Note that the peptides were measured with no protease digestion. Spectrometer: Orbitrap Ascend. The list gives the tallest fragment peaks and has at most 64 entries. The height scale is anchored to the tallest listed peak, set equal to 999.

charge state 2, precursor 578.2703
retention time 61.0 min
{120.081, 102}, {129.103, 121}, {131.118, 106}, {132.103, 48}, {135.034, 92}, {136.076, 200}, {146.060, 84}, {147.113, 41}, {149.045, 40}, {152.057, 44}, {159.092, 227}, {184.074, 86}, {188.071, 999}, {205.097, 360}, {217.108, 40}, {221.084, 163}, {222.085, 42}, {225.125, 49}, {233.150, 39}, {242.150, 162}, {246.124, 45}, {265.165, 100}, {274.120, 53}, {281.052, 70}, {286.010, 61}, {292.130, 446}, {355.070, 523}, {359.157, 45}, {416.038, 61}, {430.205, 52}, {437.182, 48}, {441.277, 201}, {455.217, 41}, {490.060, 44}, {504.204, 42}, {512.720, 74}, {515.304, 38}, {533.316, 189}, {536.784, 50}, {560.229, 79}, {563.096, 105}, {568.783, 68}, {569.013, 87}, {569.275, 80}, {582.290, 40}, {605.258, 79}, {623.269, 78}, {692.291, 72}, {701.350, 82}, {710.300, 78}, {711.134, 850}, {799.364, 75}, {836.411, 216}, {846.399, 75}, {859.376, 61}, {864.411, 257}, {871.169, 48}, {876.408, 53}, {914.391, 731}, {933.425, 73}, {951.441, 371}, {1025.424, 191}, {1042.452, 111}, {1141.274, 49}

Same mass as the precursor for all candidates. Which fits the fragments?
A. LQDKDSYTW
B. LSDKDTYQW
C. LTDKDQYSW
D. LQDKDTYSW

D, peptide LQDKDTYSW. Matching b and y ions: 6 for A, 3 for B, 6 for C and 9 for D.

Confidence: firm
Fragment assignments:
mz,ion
136.076,immonium Y
159.092,immonium W
205.097,y1
225.125,b2-NH3
242.150,b2
274.120,y2-H2O
292.130,y2
359.157,int DKD
437.182,y3-H2O
512.720,y8-H2O^2
582.290,b5-H2O
701.350,b6
799.364,y6
836.411,a7
846.399,b7-H2O
864.411,b7
914.391,y7
933.425,b8-H2O
951.441,b8
1025.424,y8-NH3
1042.452,y8